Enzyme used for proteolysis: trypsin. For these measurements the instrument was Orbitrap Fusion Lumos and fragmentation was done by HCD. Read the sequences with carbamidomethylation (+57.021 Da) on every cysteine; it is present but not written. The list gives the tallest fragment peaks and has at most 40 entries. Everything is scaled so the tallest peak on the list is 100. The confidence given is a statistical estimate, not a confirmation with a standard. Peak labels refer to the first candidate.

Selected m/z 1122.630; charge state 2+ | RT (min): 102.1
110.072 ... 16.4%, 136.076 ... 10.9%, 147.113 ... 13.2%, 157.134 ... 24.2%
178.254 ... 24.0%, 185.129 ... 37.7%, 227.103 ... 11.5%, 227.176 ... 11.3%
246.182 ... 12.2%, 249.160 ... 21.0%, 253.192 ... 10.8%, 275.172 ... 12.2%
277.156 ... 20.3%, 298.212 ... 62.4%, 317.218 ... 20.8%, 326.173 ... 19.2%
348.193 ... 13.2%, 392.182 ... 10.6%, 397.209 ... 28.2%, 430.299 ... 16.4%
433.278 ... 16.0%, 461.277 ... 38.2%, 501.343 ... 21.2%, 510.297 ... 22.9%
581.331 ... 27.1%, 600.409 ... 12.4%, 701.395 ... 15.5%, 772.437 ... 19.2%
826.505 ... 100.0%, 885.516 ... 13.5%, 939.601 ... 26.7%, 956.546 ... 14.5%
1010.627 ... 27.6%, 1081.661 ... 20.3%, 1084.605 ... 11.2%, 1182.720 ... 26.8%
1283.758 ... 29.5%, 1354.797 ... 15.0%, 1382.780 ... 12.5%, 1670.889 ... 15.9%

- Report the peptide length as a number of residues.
  Peptide length = 22 residues.

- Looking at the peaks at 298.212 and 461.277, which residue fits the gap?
  Difference 163.065, in line with tyrosine (Y) (residue mass 163.063).

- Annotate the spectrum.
  136.08 = imm(Y); 147.11 = y1; 157.13 = a2; 185.13 = b2; 227.10 = internal-PE; 227.18 = internal-II; 246.18 = y2; 249.16 = internal-IY-CO; 277.16 = internal-IY; 298.21 = b3; 317.22 = y3; 326.17 = internal-PEV; 392.18 = internal-YLD; 397.21 = internal-PEVA; 430.30 = y4; 433.28 = a4; 461.28 = b4; 501.34 = y5; 510.30 = internal-PEVAI; 581.33 = internal-PEVAIA; 600.41 = y6; 826.51 = y8; 1010.63 = y10; 1081.66 = y11; 1182.72 = y12; 1283.76 = y13; 1354.80 = y14; 1670.89 = y17

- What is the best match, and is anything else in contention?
  AIIYLDNSATTAALPEVAIAVK, probability 99%

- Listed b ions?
  b2, b3 and b4.

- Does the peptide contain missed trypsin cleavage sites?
  None were missed.

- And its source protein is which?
  Aminotransferase, class V (Moth_0199, Q2RM05), residues 2 to 23 (not unique: other genes encoding it, 1).